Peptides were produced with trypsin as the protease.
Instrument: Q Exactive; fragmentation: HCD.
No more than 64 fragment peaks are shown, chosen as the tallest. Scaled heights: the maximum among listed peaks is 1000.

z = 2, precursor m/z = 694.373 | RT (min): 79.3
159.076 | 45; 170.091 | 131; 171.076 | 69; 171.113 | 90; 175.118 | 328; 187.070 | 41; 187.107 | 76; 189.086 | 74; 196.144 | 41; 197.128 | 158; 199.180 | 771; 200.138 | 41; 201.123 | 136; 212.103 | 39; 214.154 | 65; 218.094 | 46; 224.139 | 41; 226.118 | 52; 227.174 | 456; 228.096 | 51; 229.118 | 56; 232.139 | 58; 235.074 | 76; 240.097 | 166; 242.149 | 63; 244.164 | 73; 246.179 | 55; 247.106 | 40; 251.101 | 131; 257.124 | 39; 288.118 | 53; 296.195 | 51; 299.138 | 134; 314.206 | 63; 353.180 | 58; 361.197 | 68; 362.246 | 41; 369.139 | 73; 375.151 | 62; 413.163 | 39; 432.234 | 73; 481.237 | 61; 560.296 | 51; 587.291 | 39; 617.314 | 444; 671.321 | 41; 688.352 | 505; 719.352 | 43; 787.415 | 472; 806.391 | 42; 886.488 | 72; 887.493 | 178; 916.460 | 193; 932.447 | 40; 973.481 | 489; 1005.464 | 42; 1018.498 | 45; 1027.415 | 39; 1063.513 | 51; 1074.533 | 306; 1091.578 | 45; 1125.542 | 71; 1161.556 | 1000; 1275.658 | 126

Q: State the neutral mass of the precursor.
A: 1386.731 Da, from (m/z − 1.00728) × 2.

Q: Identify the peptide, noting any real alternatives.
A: ILSTGEVAGQAWR [confident, 99%]

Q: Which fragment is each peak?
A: {"y1+": 175.118, "y2+": 361.197, "y3+": 432.234, "y4+": 560.296, "y5+": 617.314, "y6+": 688.352, "y7+": 787.415, "y8+": 916.460, "y9+": 973.481, "y10+": 1074.533, "y11+": 1161.556, "b2+": 227.174, "b3+": 314.206, "y6-NH3+": 671.321, "b3-H2O+": 296.195, "a2+": 199.180, "int TG": 159.076, "int ST-H2O": 171.076, "int VA": 171.113, "int GE": 187.070, "int ST": 189.086, "int LS": 201.123, "int EV": 229.118, "int AGQ": 257.124, "int TGE": 288.118, "int STGE": 375.151}

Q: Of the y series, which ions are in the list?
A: y1, y2, y3, y4, y5, y6, y7, y8, y9, y10 and y11.

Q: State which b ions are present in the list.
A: b2 and b3.